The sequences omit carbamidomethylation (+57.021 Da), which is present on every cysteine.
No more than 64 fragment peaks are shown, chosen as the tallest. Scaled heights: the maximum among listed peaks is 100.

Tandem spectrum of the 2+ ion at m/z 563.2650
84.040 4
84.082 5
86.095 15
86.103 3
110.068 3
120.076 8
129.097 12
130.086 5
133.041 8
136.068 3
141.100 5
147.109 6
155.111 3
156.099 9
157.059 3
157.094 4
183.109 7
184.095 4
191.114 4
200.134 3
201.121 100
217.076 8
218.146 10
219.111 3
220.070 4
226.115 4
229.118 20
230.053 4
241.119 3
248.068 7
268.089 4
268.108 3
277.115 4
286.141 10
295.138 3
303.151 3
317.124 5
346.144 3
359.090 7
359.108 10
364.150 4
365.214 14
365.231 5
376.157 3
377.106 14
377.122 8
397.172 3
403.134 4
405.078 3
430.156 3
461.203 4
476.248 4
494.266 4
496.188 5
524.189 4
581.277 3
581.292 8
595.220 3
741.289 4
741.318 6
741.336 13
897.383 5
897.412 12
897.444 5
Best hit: DIGVCSEFAK [fairly confident, 90%]
Modifications: only the fixed ones; Molecular formula: C48H76N12O17S; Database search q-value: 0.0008; Order taken from the database: D1-I2, A9-K10
Peak annotations:
  218.146 y2
  365.214 y3
  494.266 y4
  581.292 y5
  741.318 y6
  897.412 y8
  229.118 b2
  286.141 b3
  130.086 y1-NH3
  476.248 y4-H2O
  201.121 a2
  219.111 FA internal
  248.068 CS internal
  364.150 SEF internal
  84.082 imm. K-NH3
  86.095 imm. L/I
  133.041 imm. C(cam)

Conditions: Sample details: organism: Helicobacter pylori. Peptides were generated by digestion with trypsin.